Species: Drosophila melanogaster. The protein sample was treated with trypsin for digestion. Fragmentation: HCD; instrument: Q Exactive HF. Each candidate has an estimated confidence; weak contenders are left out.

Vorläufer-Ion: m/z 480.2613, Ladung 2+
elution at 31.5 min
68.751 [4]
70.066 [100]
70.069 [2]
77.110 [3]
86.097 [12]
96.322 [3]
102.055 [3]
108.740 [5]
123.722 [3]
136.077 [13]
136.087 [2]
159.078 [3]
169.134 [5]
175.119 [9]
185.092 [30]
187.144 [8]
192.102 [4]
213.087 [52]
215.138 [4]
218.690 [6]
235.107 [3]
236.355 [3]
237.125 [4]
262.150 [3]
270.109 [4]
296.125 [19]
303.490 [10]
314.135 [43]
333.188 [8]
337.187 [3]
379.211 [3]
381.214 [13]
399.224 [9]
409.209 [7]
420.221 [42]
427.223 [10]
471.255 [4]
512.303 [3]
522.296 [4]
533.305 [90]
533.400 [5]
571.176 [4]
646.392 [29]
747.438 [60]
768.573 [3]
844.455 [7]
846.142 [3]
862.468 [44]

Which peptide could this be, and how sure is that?
PDTIISASR [very strong, 99%]

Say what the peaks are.
immonium P 70.066; y5 533.305; y7 747.438; b2 213.087; y8 862.468; b3 314.135; y4 420.221; a2 185.092; y6 646.392; b3-H2O 296.125; immonium L/I 86.097; b4 427.223; a4 399.224; y1 175.119; internal TI-CO 187.144; y3 333.188; y8-H2O 844.455; b4-H2O 409.209; internal TI 215.138; parent-H2O²⁺ 471.255; b5-H2O 522.296; internal SA 159.078; y2 262.150

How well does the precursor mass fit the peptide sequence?
Calculated m/z: 480.2615; error: -0.3 ppm.

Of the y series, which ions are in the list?
y1, y2, y3, y4, y5, y6, y7 and y8.